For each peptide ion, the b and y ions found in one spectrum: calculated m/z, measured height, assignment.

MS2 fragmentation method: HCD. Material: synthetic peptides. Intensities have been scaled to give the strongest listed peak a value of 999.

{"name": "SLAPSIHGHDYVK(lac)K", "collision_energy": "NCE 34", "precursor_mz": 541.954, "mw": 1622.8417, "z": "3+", "peak_list": [[147.113, 475, "y1"], [201.123, 999, "b2"], [272.160, 81, "b3"], [347.229, 476, "y2"], [369.213, 21, "b4"], [431.227, 16, "y6 2+"], [446.297, 85, "y3"], [459.738, 45, "y7 2+"], [528.267, 360, "y8 2+"], [584.809, 94, "y9 2+"], [609.361, 135, "y4"], [628.325, 297, "y10 2+"], [639.317, 42, "b12 2+"], [676.852, 561, "y11 2+"], [712.370, 364, "y12 2+"], [724.388, 107, "y5"], [861.446, 88, "y6"], [900.469, 16, "b9"], [918.468, 364, "y7"], [1055.527, 263, "y8"], [1168.611, 30, "y9"], [1255.643, 54, "y10"], [1277.627, 41, "b12"]]}

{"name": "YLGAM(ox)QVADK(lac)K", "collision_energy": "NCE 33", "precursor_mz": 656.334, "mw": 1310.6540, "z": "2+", "peak_list": [[147.113, 400, "y1"], [277.155, 396, "b2"], [334.176, 352, "b3"], [347.229, 999, "y2"], [405.213, 55, "b4"], [454.231, 84, "y7 2+"], [462.256, 334, "y3"], [489.750, 29, "y8 2+"], [533.293, 679, "y4"], [552.249, 34, "b5"], [574.803, 96, "y10 2+"], [632.361, 418, "y5"], [760.420, 321, "y6"], [907.455, 238, "y7"], [965.440, 25, "b9"], [978.492, 128, "y8"], [1035.514, 965, "y9"], [1148.598, 51, "y10"]]}

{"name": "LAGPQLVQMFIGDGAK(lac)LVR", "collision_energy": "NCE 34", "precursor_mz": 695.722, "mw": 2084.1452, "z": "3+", "peak_list": [[175.119, 134, "y1"], [185.128, 17, "b2"], [242.150, 31, "b3"], [274.187, 79, "y2"], [294.197, 25, "y4 2+"], [339.203, 40, "b4"], [358.227, 22, "y6 2+"], [387.271, 85, "y3"], [467.261, 75, "b5"], [580.345, 75, "b6"], [587.388, 118, "y4"], [658.425, 67, "y5"], [679.414, 109, "b7"], [715.446, 370, "y6"], [807.472, 211, "b8"], [830.473, 170, "y7"], [887.495, 999, "y8"], [938.513, 193, "b9"], [1000.579, 300, "y9"], [1085.581, 56, "b10"], [1147.647, 94, "y10"], [1278.688, 51, "y11"]]}

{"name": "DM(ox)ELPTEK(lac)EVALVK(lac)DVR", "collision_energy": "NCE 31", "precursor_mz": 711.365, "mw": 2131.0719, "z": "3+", "peak_list": [[175.119, 800, "y1"], [263.070, 348, "b2"], [274.187, 756, "y2"], [295.169, 97, "y4 2+"], [344.703, 113, "y5 2+"], [389.214, 169, "y3"], [392.112, 779, "b3"], [401.245, 160, "y6 2+"], [436.764, 15, "y7 2+"], [486.298, 14, "y8 2+"], [505.196, 727, "b4"], [516.731, 70, "b8 2+"], [581.253, 111, "b9 2+"], [589.330, 727, "y4"], [602.249, 99, "b5"], [688.399, 793, "y5"], [715.398, 35, "y11 2+"], [772.382, 24, "b13 2+"], [801.483, 930, "y6"], [814.449, 211, "y13 2+"], [832.339, 141, "b7"], [872.440, 18, "b14 2+"], [872.520, 999, "y7"], [935.512, 36, "y15 2+"], [971.588, 541, "y8"], [1032.455, 51, "b8"], [1100.631, 305, "y9"], [1161.498, 92, "b9"], [1300.747, 17, "y10"], [1429.790, 8, "y11"]]}

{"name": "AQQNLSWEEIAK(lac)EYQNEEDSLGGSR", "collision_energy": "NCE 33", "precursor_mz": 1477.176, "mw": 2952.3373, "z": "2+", "peak_list": [[200.103, 156, "b2"], [319.172, 189, "y3"], [376.194, 550, "y4"], [442.204, 386, "b4"], [555.289, 559, "b5"], [576.310, 999, "y6"], [691.337, 317, "y7"], [820.380, 220, "y8"], [949.422, 291, "y9"], [1191.524, 305, "y11"], [1354.587, 775, "y12"], [1483.630, 486, "y13"], [1683.746, 521, "y14"], [1754.783, 648, "y15"]]}

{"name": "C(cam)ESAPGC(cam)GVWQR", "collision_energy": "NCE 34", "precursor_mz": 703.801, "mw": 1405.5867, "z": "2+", "peak_list": [[175.119, 92, "y1"], [290.081, 249, "b2"], [303.178, 28, "y2"], [377.113, 254, "b3"], [403.192, 5, "y6 2+"], [448.150, 25, "b4"], [480.229, 108, "y8 2+"], [489.257, 70, "y3"], [515.748, 10, "y9 2+"], [588.325, 12, "y4"], [645.347, 74, "y5"], [805.377, 52, "y6"], [862.399, 128, "y7"], [959.452, 999, "y8"], [1030.489, 84, "y9"], [1117.521, 291, "y10"], [1246.563, 17, "y11"]]}

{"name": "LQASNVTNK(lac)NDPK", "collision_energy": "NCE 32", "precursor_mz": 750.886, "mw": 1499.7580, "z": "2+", "peak_list": [[147.113, 98, "y1"], [242.150, 999, "b2"], [244.166, 808, "y2"], [313.187, 360, "b3"], [359.193, 41, "y3"], [394.201, 3, "y6 2+"], [400.219, 29, "b4"], [473.235, 155, "y4"], [514.262, 36, "b5"], [551.280, 23, "y9 2+"], [594.796, 18, "y10 2+"], [613.330, 59, "b6"], [630.315, 9, "y11 2+"], [673.352, 79, "y5"], [714.378, 96, "b7"], [787.394, 237, "y6"], [828.421, 14, "b8"], [888.442, 483, "y7"], [987.511, 122, "y8"], [1028.537, 14, "b9"], [1101.553, 131, "y9"], [1188.585, 307, "y10"], [1257.607, 8, "b11"], [1259.623, 532, "y11"]]}

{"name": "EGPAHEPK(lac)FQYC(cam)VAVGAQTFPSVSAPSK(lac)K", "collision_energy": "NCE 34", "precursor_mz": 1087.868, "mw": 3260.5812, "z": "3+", "peak_list": [[147.113, 69, "y1"], [347.229, 106, "y2"], [434.261, 96, "y3"], [492.220, 121, "b5"], [531.314, 999, "y4"], [597.283, 180, "b10 2+"], [602.351, 223, "y5"], [621.263, 278, "b6"], [678.815, 74, "b11 2+"], [689.383, 355, "y6"], [875.483, 144, "y8"], [918.432, 162, "b8"], [972.536, 937, "y9"], [1065.500, 234, "b9"], [1119.604, 262, "y10"], [1193.559, 248, "b10"], [1220.652, 137, "y11"], [1348.711, 55, "y12"], [1356.622, 59, "b11"], [1476.769, 251, "y14"]]}

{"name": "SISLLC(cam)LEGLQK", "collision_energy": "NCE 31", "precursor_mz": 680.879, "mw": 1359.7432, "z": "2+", "peak_list": [[147.113, 213, "y1"], [201.123, 999, "b2"], [275.171, 201, "y2"], [288.155, 417, "b3"], [344.205, 2, "y6 2+"], [388.255, 54, "y3"], [401.239, 156, "b4"], [424.221, 49, "y7 2+"], [445.277, 435, "y4"], [480.763, 71, "y8 2+"], [514.324, 32, "b5"], [574.320, 297, "y5"], [580.821, 31, "y10 2+"], [637.363, 1, "y11 2+"], [687.404, 316, "y6"], [787.438, 9, "b7"], [847.434, 857, "y7"], [960.518, 675, "y8"], [1073.602, 122, "y9"], [1160.634, 643, "y10"]]}

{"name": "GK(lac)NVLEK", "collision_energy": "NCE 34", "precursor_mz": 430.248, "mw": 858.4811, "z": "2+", "peak_list": [[147.113, 642, "y1"], [258.145, 999, "b2"], [276.155, 521, "y2"], [372.188, 207, "b3"], [389.239, 895, "y3"], [401.737, 25, "y6 2+"], [471.256, 107, "b4"], [488.308, 141, "y4"], [584.340, 287, "b5"], [602.351, 664, "y5"]]}

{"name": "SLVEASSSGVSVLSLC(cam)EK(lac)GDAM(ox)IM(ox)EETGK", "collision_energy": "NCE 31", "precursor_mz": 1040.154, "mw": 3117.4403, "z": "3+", "peak_list": [[147.113, 366, "y1"], [201.123, 999, "b2"], [204.134, 472, "y2"], [300.192, 262, "b3"], [305.182, 430, "y3"], [429.234, 233, "b4"], [434.225, 85, "y4"], [500.271, 309, "b5"], [521.233, 22, "y9 2+"], [563.267, 357, "y5"], [674.336, 34, "b7"], [710.303, 439, "y6"], [761.368, 290, "b8"], [951.910, 40, "y16 2+"], [1004.490, 21, "b11"], [1057.986, 25, "y18 2+"], [1103.558, 272, "b12"], [1156.486, 160, "y10"], [1205.080, 47, "b23 2+"], [1213.508, 725, "y11"], [1216.642, 206, "b13"], [1303.674, 436, "b14"], [1345.614, 45, "y25 2+"], [1416.758, 18, "b15"], [1486.675, 32, "b28 2+"], [1962.969, 30, "b19"]]}

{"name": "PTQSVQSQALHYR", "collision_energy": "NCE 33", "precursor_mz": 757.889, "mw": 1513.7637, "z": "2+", "peak_list": [[175.119, 145, "y1"], [199.108, 139, "b2"], [327.166, 238, "b3"], [338.182, 267, "y2"], [414.198, 223, "b4"], [475.241, 336, "y3"], [501.759, 13, "y8 2+"], [513.267, 67, "b5"], [551.294, 21, "y9 2+"], [588.325, 150, "y4"], [594.810, 39, "y10 2+"], [641.325, 133, "b6"], [658.839, 79, "y11 2+"], [659.362, 249, "y5"], [709.363, 93, "y12 2+"], [787.421, 204, "y6"], [856.416, 22, "b8"], [874.453, 656, "y7"], [927.453, 23, "b9"], [1002.512, 999, "y8"], [1101.580, 389, "y9"], [1177.596, 53, "b11"], [1188.612, 763, "y10"], [1316.671, 255, "y11"], [1417.718, 105, "y12"]]}

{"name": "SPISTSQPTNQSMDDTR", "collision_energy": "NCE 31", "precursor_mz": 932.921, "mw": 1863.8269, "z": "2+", "peak_list": [[175.119, 56, "y1"], [185.092, 421, "b2"], [276.167, 500, "y2"], [298.176, 343, "b3"], [385.208, 218, "b4"], [391.194, 159, "y3"], [486.256, 55, "b5"], [506.221, 52, "y4"], [534.225, 4, "y9 2+"], [573.288, 32, "b6"], [582.751, 42, "y10 2+"], [637.261, 59, "y5"], [646.780, 10, "y11 2+"], [690.296, 6, "y12 2+"], [701.346, 118, "b7"], [724.293, 140, "y6"], [798.399, 13, "b8"], [852.352, 45, "y7"], [889.405, 76, "y16 2+"], [966.395, 42, "y8"], [1013.490, 7, "b10"], [1067.442, 29, "y9"], [1164.495, 999, "y10"], [1292.554, 81, "y11"], [1379.586, 143, "y12"], [1480.633, 124, "y13"], [1567.665, 130, "y14"], [1680.749, 17, "y15"]]}